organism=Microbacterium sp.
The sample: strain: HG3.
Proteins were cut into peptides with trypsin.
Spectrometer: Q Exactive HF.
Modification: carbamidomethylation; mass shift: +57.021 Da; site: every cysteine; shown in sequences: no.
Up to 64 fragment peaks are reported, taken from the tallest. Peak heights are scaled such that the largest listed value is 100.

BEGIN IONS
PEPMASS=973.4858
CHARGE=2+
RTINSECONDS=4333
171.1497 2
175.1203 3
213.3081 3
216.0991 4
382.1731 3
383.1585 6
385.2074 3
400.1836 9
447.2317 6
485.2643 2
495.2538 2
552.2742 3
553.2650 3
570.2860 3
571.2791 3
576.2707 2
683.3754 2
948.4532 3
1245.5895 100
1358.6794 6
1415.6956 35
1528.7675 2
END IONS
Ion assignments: {"175.12": "y1", "447.23": "y4", "576.27": "y5", "948.45": "y8", "1245.59": "y11", "1358.68": "y12", "1415.70": "y13", "1528.77": "y14", "216.10": "b2", "400.18": "b4-H2O", "570.29": "b6-H2O", "571.28": "b6-NH3", "683.38": "b7-H2O"}
Ranking:
1) QSTTIGIPAEQMIESANR, 0.99
Formula: C80H136N24O30S
Cleavages seen: 9 of 17